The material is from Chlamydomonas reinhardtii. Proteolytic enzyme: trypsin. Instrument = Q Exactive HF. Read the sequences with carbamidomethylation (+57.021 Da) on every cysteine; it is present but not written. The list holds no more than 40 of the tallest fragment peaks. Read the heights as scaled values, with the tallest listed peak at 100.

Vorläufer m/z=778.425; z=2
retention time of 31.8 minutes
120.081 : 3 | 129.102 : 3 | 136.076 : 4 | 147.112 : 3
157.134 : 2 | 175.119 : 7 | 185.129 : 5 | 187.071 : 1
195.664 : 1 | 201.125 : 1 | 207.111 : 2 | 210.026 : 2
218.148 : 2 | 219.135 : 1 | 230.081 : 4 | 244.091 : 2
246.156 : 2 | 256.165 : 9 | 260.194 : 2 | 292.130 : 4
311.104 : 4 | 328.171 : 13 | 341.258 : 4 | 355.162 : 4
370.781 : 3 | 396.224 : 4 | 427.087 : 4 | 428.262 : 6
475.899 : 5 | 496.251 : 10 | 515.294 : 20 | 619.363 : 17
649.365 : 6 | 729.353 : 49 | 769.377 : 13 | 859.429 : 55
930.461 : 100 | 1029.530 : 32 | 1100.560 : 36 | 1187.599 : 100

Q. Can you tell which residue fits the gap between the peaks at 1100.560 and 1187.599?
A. Spacing 87.039 -> serine (S), residue mass 87.032.

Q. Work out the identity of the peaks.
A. y1 +R (175.119), y4 +PGV (428.262), y5 +S (515.294), y9 (859.429), y10 +A (930.461), y11 +V (1029.530), y12 +A (1100.560), y13 +S (1187.599), b2 +LA (185.129), b3 +A (256.165), a2 (157.134), internal IS (201.125)

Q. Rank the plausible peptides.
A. LAAISAVAGATDSPGVR - 99%

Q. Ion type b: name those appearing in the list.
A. b2 and b3.

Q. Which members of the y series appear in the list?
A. y1, y4, y5, y9, y10, y11, y12 and y13.